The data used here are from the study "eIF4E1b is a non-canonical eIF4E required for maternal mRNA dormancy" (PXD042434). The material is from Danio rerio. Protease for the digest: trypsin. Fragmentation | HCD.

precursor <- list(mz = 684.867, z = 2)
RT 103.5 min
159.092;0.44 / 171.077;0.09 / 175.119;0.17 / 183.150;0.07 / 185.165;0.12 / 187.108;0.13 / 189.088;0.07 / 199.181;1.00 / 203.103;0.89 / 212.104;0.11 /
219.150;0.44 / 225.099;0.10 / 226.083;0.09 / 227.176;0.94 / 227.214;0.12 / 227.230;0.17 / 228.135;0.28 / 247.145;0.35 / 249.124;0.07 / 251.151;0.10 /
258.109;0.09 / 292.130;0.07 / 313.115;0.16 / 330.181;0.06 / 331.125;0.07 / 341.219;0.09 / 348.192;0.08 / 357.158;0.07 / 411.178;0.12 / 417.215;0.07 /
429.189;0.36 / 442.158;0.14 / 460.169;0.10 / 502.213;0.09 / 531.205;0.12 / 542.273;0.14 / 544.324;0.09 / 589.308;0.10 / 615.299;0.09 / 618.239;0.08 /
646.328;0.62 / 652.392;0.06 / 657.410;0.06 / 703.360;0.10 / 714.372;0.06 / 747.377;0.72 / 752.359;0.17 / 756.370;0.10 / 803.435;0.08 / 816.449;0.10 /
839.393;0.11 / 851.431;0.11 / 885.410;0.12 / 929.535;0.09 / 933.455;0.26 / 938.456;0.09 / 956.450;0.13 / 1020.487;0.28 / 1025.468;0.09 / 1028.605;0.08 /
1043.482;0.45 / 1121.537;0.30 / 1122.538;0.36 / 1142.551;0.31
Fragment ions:
y2 +SW 292.130
y3 +H 429.189
y4 +L 542.273
y6 +DV 756.370
y7 +E 885.410
y8 +A 956.450
y9 +S 1043.482
y10 +V 1142.551
b2 +IL 227.176
y3-H2O 411.178
y9-H2O 1025.468
a2 199.181
imm. W 159.092
Rank 1: ILVSAEDVLHSW
How sure: 0.90
Formula: C63H97N15O19
Intensity explained: 33%
Bonds covered: 8 of 11
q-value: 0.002
Observed mass: 1367.719 Da
Peptide ends: one end was not made by the enzyme
Residues whose order the peaks leave open: D7-V8, S11-W12